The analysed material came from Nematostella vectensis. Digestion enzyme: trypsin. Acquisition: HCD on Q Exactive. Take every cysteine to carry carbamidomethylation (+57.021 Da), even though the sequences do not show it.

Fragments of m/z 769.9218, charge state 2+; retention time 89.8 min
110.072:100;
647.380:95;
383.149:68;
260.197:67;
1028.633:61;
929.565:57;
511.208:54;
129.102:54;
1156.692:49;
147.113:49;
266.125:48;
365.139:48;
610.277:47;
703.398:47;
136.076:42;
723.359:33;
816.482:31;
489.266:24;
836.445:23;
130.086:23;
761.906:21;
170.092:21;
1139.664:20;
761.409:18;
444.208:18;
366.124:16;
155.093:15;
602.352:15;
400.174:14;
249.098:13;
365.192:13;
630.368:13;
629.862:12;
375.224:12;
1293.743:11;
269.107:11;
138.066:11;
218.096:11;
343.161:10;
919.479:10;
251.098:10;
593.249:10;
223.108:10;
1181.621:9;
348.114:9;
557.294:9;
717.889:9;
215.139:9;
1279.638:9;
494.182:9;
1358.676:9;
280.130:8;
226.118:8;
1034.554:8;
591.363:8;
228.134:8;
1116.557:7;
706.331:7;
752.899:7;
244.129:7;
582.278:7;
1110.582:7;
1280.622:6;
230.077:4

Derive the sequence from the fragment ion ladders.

The precursor at m/z 769.9218 with charge 2+ has a neutral mass of 1537.829 Da.

y ions read from the C-terminal end; the starting point is water plus a proton (19.018):
y1 147.113: +128.095 = K
y2 260.197: +113.084 = L/I
y3 375.224: +115.027 = D
y4 489.266: +114.042 = N
y5 602.352: +113.086 = L/I
y6 703.398: +101.046 = T
y7 816.482: +113.084 = L/I
y8 929.565: +113.083 = L/I
y9 1028.633: +99.068 = V
y10 1156.692: +128.059 = Q
y11 1293.743: +137.051 = H
Gap between the last y ion and the whole peptide (MH+): 245.09 = a gap (could be M + N, in either order)

Starting from a proton (1.007), the b series reads from the N-terminus:
b ion 383.149: +382.142 = a gap (residues unknown)
b ion 511.208: +128.059 = Q
b ion 610.277: +99.069 = V
b ion 723.359: +113.082 = L/I
b ion 836.445: +113.086 = L/I
b ion 1279.638: +443.193 = a gap (residues unknown)
Remainder from the last b ion to MH+ minus water: 241.19 = a gap (could be K + L/I, in either order)

Together the steps give <gap 245.09>HQVLLTLNDLK, with each open stretch written as its mass. L stands for leucine or isoleucine, which have the same mass.

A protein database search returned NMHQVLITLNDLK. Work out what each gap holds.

Gap 245.09 -> NM (245.083)
Total: 1537.829 Da calculated, 1537.829 Da from the precursor.

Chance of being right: 0.99
Ion assignments:
- y1, 147.11
- y2, 260.20
- y3, 375.22
- y4, 489.27
- y5, 602.35
- y6, 703.40
- y7, 816.48
- y8, 929.57
- y9, 1028.63
- y10, 1156.69
- y11, 1293.74
- y11^2, 647.38
- b3, 383.15
- b4, 511.21
- b5, 610.28
- b6, 723.36
- b7, 836.45
- b11, 1279.64
- y1-H2O, 129.10
- y1-NH3, 130.09
- y10-NH3, 1139.66
- b3-H2O, 365.14
- b3-NH3, 366.12
- b4-NH3, 494.18
- b5-NH3, 593.25
- b6-NH3, 706.33
- b8-H2O, 919.48
- a2, 218.10
- a5, 582.28
- precursor-NH3^2, 761.41
- int IT, 215.14
- int QV, 228.13
- int ND, 230.08
- int HQ, 266.13
- int MH, 269.11
- int LND, 343.16
- int HQV, 365.19
- int TLND, 444.21
- H immonium, 110.07
- precursor-NH3^2 iso1, 761.91